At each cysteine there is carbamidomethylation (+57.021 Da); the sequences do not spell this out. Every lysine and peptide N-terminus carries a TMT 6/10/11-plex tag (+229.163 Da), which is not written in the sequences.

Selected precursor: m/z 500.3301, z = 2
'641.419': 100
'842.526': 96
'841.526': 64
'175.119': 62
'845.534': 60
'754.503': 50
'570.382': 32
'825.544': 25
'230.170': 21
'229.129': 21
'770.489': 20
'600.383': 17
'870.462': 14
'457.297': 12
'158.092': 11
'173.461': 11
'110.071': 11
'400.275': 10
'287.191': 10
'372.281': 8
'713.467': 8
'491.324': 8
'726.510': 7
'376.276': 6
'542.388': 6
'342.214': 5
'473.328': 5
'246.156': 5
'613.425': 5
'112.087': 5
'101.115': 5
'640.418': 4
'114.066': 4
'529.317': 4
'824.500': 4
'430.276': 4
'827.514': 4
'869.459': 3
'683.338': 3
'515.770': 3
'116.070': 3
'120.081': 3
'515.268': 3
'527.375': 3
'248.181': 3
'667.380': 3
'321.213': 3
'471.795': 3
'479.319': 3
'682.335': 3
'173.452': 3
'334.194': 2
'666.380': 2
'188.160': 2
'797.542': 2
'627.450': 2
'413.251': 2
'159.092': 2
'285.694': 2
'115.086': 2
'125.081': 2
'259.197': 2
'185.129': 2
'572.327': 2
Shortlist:
1) GIGLAIAR, 0.99
Mods: only the fixed ones
Bonds covered: 7 of 7
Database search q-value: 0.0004
Taxon: Homo sapiens
Annotation: 175.119 is y1 | 246.156 is y2 | 430.276 is y4 | 600.383 is y6 | 713.467 is y7 | 287.191 is b1 | 400.275 is b2 | 457.297 is b3 | 570.382 is b4 | 641.419 is b5 | 754.503 is b6 | 825.544 is b7 | 158.092 is y1-NH3 | 229.129 is y2-NH3 | 342.214 is y3-NH3 | 413.251 is y4-NH3 | 259.197 is a1 | 372.281 is a2 | 542.388 is a4 | 613.425 is a5 | 726.510 is a6 | 797.542 is a7 | 491.324 is precursor-H2O²⁺ | 185.129 is int LA | 112.087 is imm R-NH3 | 230.170 is intact tag

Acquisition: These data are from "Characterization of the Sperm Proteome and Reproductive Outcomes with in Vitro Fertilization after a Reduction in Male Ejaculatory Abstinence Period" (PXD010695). Sample from Homo sapiens. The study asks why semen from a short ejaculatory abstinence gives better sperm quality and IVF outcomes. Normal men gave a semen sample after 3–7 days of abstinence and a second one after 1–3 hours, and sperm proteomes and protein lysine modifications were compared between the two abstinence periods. Recorded for this sample: material: sperm from semen; clinical group: normal. Digestion was done with trypsin. MS/MS on Orbitrap Fusion, fragmentation by HCD.